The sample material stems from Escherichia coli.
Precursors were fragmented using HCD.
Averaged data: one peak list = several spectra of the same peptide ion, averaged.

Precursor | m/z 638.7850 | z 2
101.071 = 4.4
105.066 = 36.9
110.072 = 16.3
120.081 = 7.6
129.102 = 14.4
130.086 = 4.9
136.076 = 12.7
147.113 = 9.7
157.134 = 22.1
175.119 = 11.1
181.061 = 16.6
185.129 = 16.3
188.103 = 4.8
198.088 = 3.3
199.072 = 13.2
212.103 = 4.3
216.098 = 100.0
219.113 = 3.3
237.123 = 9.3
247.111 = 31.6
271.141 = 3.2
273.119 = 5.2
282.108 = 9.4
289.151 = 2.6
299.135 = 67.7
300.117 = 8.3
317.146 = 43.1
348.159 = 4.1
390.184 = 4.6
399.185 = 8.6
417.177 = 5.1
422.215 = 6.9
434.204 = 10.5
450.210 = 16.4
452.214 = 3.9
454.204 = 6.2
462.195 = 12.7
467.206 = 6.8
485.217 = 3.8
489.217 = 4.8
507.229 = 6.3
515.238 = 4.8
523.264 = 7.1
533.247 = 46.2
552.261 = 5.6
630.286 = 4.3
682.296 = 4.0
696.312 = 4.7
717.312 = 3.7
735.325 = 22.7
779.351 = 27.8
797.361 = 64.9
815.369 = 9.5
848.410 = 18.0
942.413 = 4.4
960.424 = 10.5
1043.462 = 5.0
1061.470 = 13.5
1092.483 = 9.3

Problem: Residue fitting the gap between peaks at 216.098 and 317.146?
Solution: The match is threonine (T): gap 101.048, residue mass 101.048.

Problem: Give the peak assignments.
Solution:
m/z 247.111: y2
m/z 348.159: y3
m/z 485.217: y4
m/z 797.361: y8
m/z 399.185: y8 2+
m/z 960.424: y9
m/z 1061.470: y10
m/z 216.098: b2
m/z 317.146: b3
m/z 467.206: y4-H2O
m/z 682.296: y7-H2O
m/z 779.351: y8-H2O
m/z 942.413: y9-H2O
m/z 1043.462: y10-H2O
m/z 198.088: b2-H2O
m/z 199.072: b2-NH3
m/z 299.135: b3-H2O
m/z 300.117: b3-NH3
m/z 462.195: b4-H2O
m/z 188.103: a2
m/z 289.151: a3
m/z 212.103: internal PGG
m/z 450.210: internal PGGTH
m/z 101.071: imm Q
m/z 110.072: imm H
m/z 136.076: imm Y

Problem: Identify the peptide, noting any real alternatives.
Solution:
#1 SQTYPGGTHTPM | secure, 99%

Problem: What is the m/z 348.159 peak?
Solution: The ion y3 accounts for m/z 348.159: the last 3 residues (TPM), charge 1+.

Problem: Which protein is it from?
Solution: Uncharacterized sulfatase YdeN (ydeN, P77318), residues 365 to 376.

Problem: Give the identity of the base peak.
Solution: Peak at m/z 216.098, assigned b2: the first 2 residues (SQ), charge 1+.